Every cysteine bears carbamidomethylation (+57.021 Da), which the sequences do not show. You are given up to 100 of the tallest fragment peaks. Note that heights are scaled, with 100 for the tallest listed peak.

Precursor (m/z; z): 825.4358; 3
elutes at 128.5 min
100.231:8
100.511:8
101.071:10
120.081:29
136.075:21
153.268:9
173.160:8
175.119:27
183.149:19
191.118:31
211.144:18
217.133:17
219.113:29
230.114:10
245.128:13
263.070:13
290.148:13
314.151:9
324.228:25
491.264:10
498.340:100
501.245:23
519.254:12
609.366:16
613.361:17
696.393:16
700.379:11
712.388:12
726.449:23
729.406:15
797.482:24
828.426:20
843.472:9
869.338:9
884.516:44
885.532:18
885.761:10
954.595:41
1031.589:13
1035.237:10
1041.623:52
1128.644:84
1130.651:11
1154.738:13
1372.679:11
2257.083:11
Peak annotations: {"imm. F": 120.08, "y1": 175.12, "int(PI-CO)": 183.15, "a2": 191.12, "int(PI)": 211.14, "int(PF-CO)": 217.13, "b2": 219.11, "int(ATG)": 230.11, "int(PF)": 245.13, "int(M(+15.99)D)": 263.07, "b3": 290.15, "int(PIL)": 324.23, "a6": 491.26, "y4": 498.34, "b6-H2O": 501.25, "b6": 519.25, "y5": 613.36, "y6": 726.45, "b8": 729.41, "y7": 797.48, "y8": 884.52, "y9": 1031.59, "y10": 1128.64}
Call: AFATGAPILLM(+15.99)DEPFSALDPLIR (0.99)
Mods: oxidation on M11; Elemental formula: C114H180N26O33S; Theoretical neutral mass: 2473.2927 Da; Share of listed intensity explained: 64%; Bonds covered: 12 of 22; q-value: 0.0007; Neutral mass: 2473.286 Da

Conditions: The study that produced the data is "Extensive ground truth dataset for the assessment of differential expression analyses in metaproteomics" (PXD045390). Digested with trypsin. For these measurements the instrument was Orbitrap Exploris 480 and fragmentation was done by HCD.